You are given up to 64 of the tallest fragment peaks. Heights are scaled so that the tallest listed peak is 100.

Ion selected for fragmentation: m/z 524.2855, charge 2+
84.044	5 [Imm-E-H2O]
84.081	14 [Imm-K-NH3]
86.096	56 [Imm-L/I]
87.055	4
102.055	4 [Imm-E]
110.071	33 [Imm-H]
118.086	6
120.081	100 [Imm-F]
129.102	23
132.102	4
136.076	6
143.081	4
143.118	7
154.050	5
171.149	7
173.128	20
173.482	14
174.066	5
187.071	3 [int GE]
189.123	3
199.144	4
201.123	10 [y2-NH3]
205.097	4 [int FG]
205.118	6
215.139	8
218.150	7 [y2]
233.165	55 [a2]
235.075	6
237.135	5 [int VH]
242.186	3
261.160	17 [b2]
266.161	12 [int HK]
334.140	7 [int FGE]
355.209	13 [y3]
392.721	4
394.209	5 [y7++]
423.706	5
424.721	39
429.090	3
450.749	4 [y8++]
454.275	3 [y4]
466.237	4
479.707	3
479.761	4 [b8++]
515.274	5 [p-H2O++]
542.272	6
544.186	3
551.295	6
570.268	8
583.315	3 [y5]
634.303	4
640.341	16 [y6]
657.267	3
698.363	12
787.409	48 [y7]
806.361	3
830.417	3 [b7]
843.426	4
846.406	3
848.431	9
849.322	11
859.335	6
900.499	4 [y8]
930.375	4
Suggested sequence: FLFGEVHKA
Chance of being right: 0.98
Could also be: none
Chemical formula: C51H74N12O12; Theoretical neutral mass: 1046.5549 Da; Precursor mass error: +1.5 ppm; Cleavages seen: 8 of 8; From protein: Protein MCM10 homolog (MCM10, Q7L590); Stretches of unproven order: none

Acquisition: Sample origin: Homo sapiens. Sample details: run type: fraction series; strain: SK-N-MC expressing HLA-A*02:01; material: cells; health: Ewing sarcoma; treatment: interferon gamma; dose: 100 IU/mL; time: 24 h; extract: HLA class I peptides (bb7.2 immunoprecipitation); fraction: 2. The spectra come from peptides that were not subjected to protease digestion. Note that the data were acquired on Orbitrap Fusion with HCD fragmentation.